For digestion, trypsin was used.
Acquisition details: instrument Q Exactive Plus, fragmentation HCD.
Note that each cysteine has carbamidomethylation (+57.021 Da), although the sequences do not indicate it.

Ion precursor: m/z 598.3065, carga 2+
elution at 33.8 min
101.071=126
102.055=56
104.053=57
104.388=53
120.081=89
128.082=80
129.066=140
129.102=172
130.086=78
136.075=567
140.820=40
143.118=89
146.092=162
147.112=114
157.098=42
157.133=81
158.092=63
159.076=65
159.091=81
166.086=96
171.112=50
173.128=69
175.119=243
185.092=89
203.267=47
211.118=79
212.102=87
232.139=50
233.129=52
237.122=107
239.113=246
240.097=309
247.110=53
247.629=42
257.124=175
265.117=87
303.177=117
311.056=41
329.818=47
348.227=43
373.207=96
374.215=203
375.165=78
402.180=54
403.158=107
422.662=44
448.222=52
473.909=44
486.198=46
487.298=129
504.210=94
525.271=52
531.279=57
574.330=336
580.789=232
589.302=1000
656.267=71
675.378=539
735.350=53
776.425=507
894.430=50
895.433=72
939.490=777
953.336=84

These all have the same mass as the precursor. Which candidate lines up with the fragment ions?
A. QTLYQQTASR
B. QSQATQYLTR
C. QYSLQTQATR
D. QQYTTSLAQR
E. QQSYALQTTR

Choice D (QQYTTSLAQR). Compare the matched b and y ions: 1 for A, 1 for B, 1 for C, 9 for D and 3 for E.

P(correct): 99%
Peak assignments: 175.12 is y(1) +R, 303.18 is y(2) +Q, 374.22 is y(3) +A, 487.30 is y(4) +L, 574.33 is y(5) +S, 675.38 is y(6) +T, 776.43 is y(7) +T, 939.49 is y(8) +Y, 257.12 is b(2) +QQ, 158.09 is y(1)-NH3, 525.27 is y(9)-H2O++, 239.11 is b(2)-H2O, 240.10 is b(2)-NH3, 402.18 is b(3)-H2O, 403.16 is b(3)-NH3, 504.21 is b(4)-NH3, 101.07 is a(1), 589.30 is parent-H2O++, 237.12 is YT-CO internal, 265.12 is YT internal, 373.21 is TSLA internal, 136.08 is imm(Y)